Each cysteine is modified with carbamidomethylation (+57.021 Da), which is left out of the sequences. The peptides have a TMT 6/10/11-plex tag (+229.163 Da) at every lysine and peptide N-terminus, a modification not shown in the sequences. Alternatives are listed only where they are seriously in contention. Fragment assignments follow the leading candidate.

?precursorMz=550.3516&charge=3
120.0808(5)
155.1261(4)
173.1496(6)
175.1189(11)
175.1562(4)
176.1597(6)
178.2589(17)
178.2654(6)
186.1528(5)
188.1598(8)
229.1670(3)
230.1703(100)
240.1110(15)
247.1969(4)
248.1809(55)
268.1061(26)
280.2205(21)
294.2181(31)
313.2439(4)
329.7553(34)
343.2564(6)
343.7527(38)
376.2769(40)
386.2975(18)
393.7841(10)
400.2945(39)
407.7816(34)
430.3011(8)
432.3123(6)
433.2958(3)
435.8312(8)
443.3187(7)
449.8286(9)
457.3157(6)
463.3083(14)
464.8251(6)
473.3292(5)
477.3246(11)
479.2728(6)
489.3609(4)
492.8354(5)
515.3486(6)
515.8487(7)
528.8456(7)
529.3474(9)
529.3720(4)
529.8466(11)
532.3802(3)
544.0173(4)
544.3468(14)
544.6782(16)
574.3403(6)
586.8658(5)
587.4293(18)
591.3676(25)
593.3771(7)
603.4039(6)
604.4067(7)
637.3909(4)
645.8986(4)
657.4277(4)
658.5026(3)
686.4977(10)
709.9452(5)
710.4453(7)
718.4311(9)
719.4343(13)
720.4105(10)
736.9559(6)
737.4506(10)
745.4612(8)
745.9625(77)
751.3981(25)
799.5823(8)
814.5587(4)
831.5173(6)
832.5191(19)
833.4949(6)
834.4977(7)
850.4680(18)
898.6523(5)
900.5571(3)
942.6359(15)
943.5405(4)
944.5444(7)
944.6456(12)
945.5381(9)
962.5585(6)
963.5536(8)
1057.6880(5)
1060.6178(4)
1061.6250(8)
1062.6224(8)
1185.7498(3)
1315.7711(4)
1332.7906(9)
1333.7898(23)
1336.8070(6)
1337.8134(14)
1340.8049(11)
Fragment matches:
230.1703  whole tag
294.2181  b1++
343.7527  b2++
376.2769  y1+
400.2945  b3++
449.8286  b4++
477.3246  y2+
529.8466  b5++
544.3468  parent-H2O+++
544.6782  parent-NH3+++
574.3403  y3-NH3+
586.8658  b6++
587.4293  b1+
591.3676  y3+
637.3909  b7++
658.5026  a2+
686.4977  b2+
751.3981  y4+
799.5823  b3+
850.4680  y5+
898.6523  b4+
945.5381  y6-H2O+
963.5536  y6+
1062.6224  y7+
Proposed sequence: KVIVCNTK
Posterior probability: 0.99
Elemental formula: C65[13C]12H136N15[15N]3O18S
Calculated monoisotopic mass: 1648.0314 Da
Mass error: +0.9 ppm
Intensity explained: 38%
Bonds covered: 7 of 7
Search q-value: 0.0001
Residues whose order the peaks leave open: none

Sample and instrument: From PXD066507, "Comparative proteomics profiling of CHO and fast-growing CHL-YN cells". The specimen is from Cricetulus griseus. Proteins were proteolysed with trypsin. Peptides were fragmented with HCD and the spectra were recorded on Orbitrap Fusion Lumos.